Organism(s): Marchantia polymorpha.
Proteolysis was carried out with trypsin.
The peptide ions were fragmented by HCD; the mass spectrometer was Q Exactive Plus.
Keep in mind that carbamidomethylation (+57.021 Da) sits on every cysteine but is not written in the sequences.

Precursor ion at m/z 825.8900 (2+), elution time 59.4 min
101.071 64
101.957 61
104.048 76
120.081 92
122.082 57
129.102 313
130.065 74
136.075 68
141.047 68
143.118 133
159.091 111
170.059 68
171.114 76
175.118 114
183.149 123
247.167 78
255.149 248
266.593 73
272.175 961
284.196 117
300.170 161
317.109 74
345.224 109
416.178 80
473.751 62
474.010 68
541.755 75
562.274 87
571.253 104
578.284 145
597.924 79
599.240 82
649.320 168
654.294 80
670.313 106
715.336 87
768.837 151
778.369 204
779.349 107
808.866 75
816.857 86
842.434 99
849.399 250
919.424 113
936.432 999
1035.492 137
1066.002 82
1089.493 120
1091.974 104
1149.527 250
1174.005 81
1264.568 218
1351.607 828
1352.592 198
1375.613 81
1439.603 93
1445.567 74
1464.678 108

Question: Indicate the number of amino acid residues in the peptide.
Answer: 15 amino acid residues.

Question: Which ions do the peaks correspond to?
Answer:
y1 +R 175.118
y5 578.284
y6 +A 649.320
y7 +E 778.369
y8 +A 849.399
y9 +S 936.432
y10 +V 1035.492
y11 +N 1149.527
y12 +D 1264.568
y13 +S 1351.607
y14 +I 1464.678
b2 +WI 300.170
b6 715.336
b13 1375.613
y9-NH3 919.424
b5-NH3 599.240
a2 272.175
SDN internal 317.109
SDNV internal 416.178
imm(Q) 101.071
imm(W) 159.091

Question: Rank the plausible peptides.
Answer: WISDNVSAEASSQTR
Match probability: 0.99

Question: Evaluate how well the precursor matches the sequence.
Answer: Since the calculated m/z is 825.8895, the error works out to +0.6 ppm.

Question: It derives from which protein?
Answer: Triosephosphate isomerase (AXG93_1467s1070, A0A176WM57), residues 289 to 303; number of other genes with the same peptide: 1.

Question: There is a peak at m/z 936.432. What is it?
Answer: Ion: y9. m/z: 936.432. Corresponds to the last 9 residues (SAEASSQTR), charge 1+.